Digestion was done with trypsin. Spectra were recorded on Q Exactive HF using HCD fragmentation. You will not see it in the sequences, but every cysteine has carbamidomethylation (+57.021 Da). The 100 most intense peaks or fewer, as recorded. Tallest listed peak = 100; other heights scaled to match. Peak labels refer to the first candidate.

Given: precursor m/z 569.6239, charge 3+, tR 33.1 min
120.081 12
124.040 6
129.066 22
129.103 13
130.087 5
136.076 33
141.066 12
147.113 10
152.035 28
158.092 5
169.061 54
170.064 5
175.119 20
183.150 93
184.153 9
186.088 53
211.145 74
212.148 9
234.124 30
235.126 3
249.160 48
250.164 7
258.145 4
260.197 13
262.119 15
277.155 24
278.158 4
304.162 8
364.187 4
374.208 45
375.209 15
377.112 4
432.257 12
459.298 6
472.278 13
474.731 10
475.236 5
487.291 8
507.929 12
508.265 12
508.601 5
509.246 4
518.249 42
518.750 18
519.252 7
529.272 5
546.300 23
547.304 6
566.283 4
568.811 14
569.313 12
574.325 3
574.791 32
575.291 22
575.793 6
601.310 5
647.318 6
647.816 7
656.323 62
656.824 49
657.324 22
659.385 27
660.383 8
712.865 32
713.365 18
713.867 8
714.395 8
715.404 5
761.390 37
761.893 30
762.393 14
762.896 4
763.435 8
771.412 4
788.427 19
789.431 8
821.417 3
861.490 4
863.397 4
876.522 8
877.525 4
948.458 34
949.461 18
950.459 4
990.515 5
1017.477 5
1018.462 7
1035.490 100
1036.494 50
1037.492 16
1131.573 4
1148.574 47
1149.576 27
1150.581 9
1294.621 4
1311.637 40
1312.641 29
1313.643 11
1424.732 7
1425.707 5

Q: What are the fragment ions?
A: 175.119 (y1), 304.162 (y2), 432.257 (y3), 546.300 (y4), 659.385 (y5), 788.427 (y6), 948.458 (y7), 474.731 (y7²⁺), 1035.490 (y8), 518.249 (y8²⁺), 1148.574 (y9), 574.791 (y9²⁺), 1311.637 (y10), 656.323 (y10²⁺), 1424.732 (y11), 712.865 (y11²⁺), 761.390 (y12²⁺), 507.929 (y12³⁺), 186.088 (b2), 529.272 (y4-NH3), 1017.477 (y8-H2O), 1018.462 (y8-NH3), 509.246 (y8-H2O²⁺), 566.283 (y9-NH3²⁺), 1294.621 (y10-NH3), 647.318 (y10-H2O²⁺), 169.061 (b2-NH3), 158.092 (a2), 183.150 (internal-PL-CO), 211.145 (internal-PL), 249.160 (internal-LY-CO), 258.145 (internal-KE), 277.155 (internal-LY), 364.187 (internal-YLS), 374.208 (internal-PLY), 377.112 (internal-SCE), 487.291 (internal-PLYL), 574.325 (internal-PLYLS), 136.076 (imm(Y)), 170.064 (b2-NH3 iso1), 184.153 (internal-PL-CO iso1), 212.148 (internal-PL iso1), 250.164 (internal-LY-CO iso1), 278.158 (internal-LY iso1), 375.209 (internal-PLY iso1), 475.236 (y7²⁺ iso1), 508.265 (y12³⁺ iso1), 508.601 (y12³⁺ iso2), 518.750 (y8²⁺ iso1), 519.252 (y8²⁺ iso2), 547.304 (y4 iso1), 575.291 (y9²⁺ iso1), 575.793 (y9²⁺ iso2), 647.816 (y10-H2O²⁺ iso1), 656.824 (y10²⁺ iso1), 657.324 (y10²⁺ iso2), 660.383 (y5 iso1), 713.365 (y11²⁺ iso1), 713.867 (y11²⁺ iso2), 761.893 (y12²⁺ iso1), 762.393 (y12²⁺ iso2), 762.896 (y12²⁺ iso3), 789.431 (y6 iso1), 949.461 (y7 iso1), 950.459 (y7 iso2), 1036.494 (y8 iso1), 1037.492 (y8 iso2), 1149.576 (y9 iso1), 1150.581 (y9 iso2), 1312.641 (y10 iso1), 1313.643 (y10 iso2)

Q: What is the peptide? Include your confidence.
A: GQPLYLSCELNKER
Estimated confidence: firm